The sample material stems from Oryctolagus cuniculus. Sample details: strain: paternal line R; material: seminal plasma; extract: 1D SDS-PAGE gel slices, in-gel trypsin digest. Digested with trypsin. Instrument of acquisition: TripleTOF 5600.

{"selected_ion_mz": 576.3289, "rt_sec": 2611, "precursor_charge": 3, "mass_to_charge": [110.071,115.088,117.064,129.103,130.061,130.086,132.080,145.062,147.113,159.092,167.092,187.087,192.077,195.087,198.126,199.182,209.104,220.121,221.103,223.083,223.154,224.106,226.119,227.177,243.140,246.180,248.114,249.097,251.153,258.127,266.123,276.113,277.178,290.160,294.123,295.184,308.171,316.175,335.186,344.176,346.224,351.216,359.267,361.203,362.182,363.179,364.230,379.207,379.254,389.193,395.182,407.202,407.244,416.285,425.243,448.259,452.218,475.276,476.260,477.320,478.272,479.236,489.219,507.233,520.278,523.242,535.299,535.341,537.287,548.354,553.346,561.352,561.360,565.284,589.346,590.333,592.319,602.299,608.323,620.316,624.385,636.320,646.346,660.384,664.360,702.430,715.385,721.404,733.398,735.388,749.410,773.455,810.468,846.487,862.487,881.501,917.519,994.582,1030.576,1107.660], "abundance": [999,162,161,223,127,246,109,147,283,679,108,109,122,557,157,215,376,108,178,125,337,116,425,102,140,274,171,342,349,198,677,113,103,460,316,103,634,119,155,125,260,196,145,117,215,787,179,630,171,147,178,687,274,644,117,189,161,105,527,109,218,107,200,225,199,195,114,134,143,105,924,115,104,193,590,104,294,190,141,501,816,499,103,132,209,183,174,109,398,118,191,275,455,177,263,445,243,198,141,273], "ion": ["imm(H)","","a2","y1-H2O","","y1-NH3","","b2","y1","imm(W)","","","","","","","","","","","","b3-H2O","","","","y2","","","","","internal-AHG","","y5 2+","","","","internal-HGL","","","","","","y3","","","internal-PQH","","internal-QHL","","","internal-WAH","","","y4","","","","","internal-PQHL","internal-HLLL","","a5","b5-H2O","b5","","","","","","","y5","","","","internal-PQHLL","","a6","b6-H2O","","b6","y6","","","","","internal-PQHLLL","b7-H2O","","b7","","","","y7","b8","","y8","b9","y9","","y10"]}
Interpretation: GSPQHLLLAWAHGLVK, very strong, 99%
Mods: none | Molecular formula: C81H127N23O19 | Theoretical neutral mass: 1725.9679 Da | Backbone bonds with an ion: 12 of 15 | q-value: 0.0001 | Order not shown by the fragments: G1-S2, P3-H5